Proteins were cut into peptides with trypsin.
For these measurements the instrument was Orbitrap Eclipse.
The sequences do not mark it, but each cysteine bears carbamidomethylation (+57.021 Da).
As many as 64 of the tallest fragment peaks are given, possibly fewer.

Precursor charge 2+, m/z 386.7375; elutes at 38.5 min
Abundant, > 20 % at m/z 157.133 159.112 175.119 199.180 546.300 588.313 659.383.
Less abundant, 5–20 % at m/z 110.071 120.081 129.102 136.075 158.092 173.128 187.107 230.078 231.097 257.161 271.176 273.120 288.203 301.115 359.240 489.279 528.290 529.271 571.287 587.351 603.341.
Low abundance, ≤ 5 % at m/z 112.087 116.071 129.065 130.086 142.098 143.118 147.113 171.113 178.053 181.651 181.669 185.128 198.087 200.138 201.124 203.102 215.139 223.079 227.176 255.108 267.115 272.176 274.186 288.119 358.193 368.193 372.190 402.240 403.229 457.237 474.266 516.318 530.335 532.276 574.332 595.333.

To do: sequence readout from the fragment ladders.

With m/z 386.7375 and charge 2+, the precursor has a neutral mass of 771.460 Da.

Reading the y ions from the C-terminus, with water plus a proton (19.018) as the start:
y1 175.119: +156.101 = R
y2 274.186: +99.067 = V
y3 402.240: +128.054 = Q
y4 489.279: +87.039 = S
y5 546.300: +57.021 = G
y6 659.383: +113.083 = L/I
Last y ion to MH+: 113.08 = L/I

The assignment is LLGSQVR, and calculation gives its mass as 771.460 Da. The steps do not tell L from I, so the letters chosen there are not shown by the ladders.

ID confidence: 99%
Interpreted peaks: y1 175.119, y2 274.186, y3 402.240, y4 489.279, y5 546.300, y6 659.383, b2 227.176, y1-NH3 158.092, y2-NH3 257.161, y5-H2O 528.290, y5-NH3 529.271, a2 199.180, internal LG-CO 143.118, internal LG 171.113, internal GSQ-H2O 255.108, internal GSQ 273.120, internal GSQV 372.190, immonium R-NH3 112.087